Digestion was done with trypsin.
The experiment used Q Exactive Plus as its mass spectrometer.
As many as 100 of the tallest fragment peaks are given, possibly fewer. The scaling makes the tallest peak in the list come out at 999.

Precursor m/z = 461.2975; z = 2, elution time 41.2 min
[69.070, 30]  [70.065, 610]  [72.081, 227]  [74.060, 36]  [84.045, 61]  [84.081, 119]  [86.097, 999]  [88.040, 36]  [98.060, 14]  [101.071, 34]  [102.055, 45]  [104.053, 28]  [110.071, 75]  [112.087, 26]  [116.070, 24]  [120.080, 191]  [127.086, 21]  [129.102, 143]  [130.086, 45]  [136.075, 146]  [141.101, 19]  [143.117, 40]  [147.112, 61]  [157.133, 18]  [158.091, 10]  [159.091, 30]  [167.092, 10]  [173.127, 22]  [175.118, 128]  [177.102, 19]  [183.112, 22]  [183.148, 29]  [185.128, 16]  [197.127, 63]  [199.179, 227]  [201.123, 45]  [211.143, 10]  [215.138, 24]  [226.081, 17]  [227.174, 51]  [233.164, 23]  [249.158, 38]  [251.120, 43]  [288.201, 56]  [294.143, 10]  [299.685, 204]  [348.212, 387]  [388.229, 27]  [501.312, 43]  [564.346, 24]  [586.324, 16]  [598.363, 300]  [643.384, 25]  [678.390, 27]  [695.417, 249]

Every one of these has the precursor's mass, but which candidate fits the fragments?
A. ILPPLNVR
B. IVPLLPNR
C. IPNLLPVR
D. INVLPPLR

Pick A, ILPPLNVR. Matches among the b and y ions: 8 for A, 1 for B, 2 for C and 2 for D.

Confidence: high, 99%
Marked peaks: y1 +R = 175.12, y3 +NV = 388.23, y4 +L = 501.31, y5 +P = 598.36, y5++ = 299.69, y6 +P = 695.42, y6++ = 348.21, b2 +IL = 227.17, y1-NH3 = 158.09, y6-NH3 = 678.39, a2 = 199.18, int(LP-CO) = 183.15, int(LP) = 211.14, immonium P = 70.07, immonium V = 72.08, immonium L/I = 86.10, immonium R-NH3 = 112.09